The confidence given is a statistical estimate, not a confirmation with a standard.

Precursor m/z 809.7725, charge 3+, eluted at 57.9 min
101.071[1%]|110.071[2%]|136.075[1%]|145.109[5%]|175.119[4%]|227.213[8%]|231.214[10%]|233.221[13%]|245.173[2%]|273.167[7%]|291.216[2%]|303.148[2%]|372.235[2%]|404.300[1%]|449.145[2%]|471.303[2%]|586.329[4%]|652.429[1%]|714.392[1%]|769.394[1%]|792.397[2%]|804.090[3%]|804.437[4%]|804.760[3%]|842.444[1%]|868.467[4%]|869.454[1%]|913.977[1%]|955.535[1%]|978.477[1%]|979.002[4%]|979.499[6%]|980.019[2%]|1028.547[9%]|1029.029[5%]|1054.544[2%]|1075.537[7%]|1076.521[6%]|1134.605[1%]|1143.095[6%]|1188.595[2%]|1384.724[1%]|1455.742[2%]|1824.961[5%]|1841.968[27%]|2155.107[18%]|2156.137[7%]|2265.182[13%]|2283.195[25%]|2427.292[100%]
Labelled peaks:
* 175.12 = y(1) +R
* 792.40 = y(7)
* 978.48 = y(8) +W
* 1075.54 = y(9) +P
* 1841.97 = y(16)
* 979.00 = y(17)^2 +D
* 1028.55 = y(18)^2 +V
* 2155.11 = y(19) +V
* 273.17 = b(1) +(+144.10)-Q
* 372.24 = b(2) +V
* 471.30 = b(3) +V
* 586.33 = b(4) +D
* 714.39 = b(5) +Q
* 842.44 = b(6) +Q
* 955.54 = b(7) +L
* 1384.72 = y(12)-17
* 1455.74 = y(13)-17
* 1824.96 = y(16)-17
* 245.17 = a(1)
* 804.09 = precursor-17^3
* 2427.29 = precursor
* 101.07 = imm. Q
* 145.11 = cleaved tag
* 979.50 = y(17)^2 iso1
Hits: {"(+144.10)-QVVDQQLAGRLPWSTGLQMR": "99%"}
Calculated mass: 2426.2974 Da | Error: -0.7 ppm | Share of listed intensity explained: 63% | Cleavages seen: 11 of 19 | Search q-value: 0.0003

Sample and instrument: The study covers Triticum aestivum and Triticum turgidum subsp. durum. Conditions of this sample: material: wholemeal flour (grain); extract: total extractable protein (50% 1-propanol, Tris-HCl, DTT), tryptic peptides; itraq mix: control cultivar (114, 116) and ATI-silenced line (115, 117). The protease here was trypsin. Spectra were acquired on Q Exactive HF.